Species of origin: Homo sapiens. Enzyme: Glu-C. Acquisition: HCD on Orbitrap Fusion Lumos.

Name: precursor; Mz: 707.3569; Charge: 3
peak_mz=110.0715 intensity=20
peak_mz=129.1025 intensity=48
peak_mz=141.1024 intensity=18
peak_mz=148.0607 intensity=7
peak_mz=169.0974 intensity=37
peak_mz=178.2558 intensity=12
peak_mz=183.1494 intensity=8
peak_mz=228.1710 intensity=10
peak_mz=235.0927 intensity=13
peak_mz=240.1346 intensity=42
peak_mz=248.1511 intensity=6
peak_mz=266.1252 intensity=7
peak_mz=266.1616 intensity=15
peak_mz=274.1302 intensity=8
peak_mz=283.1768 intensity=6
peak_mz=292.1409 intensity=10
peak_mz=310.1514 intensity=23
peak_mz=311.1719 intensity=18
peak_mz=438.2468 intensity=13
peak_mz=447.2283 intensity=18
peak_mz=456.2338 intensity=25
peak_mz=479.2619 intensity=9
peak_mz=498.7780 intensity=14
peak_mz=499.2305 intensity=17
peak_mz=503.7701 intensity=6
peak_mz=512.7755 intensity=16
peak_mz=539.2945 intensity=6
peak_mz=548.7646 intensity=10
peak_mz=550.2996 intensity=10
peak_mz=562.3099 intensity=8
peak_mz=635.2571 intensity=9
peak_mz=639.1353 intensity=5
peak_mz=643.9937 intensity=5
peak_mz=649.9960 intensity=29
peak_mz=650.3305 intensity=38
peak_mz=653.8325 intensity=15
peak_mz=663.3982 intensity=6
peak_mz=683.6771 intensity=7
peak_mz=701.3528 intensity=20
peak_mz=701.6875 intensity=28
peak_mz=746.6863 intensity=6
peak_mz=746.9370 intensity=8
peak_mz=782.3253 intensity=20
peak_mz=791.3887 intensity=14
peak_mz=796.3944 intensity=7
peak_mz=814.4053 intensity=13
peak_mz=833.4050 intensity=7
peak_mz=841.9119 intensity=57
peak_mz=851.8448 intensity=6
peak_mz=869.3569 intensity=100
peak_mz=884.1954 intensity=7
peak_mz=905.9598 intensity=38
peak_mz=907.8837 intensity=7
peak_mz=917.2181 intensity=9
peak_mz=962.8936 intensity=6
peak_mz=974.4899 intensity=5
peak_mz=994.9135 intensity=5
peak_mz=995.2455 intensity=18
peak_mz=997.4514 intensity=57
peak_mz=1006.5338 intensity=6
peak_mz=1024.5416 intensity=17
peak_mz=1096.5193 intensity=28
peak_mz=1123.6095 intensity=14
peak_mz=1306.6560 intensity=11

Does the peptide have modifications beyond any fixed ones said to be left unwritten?
None.

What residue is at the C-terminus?
C, that is, cysteine.

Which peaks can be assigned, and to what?
y5 635.2571
y6 782.3253
y7 869.3569
y8 997.4514
y8++ 499.2305
y9 1096.5193
y9++ 548.7646
y11 1306.6560
y11++ 653.8325
y14++ 791.3887
y15++ 841.9119
y16++ 905.9598
y17++ 974.4899
y17+++ 649.9960
y18+++ 683.6771
b3 310.1514
b4 438.2468
b5 539.2945
b8 814.4053
b9++ 456.2338
b10 1024.5416
b10++ 512.7755
b11 1123.6095
b11++ 562.3099
y15-NH3++ 833.4050
b3-H2O 292.1409
b8-H2O 796.3944
b9-H2O++ 447.2283
b10-H2O 1006.5338
b10-H2O++ 503.7701
precursor-H2O+++ 701.3528
precursor-NH3+++ 701.6875
int(VK) 228.1710
int(HK) 266.1616
imm H 110.0715
y17+++ isotope 650.3305

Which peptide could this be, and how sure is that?
#1 ATHKTSTSPIVKSFNRNEC	confident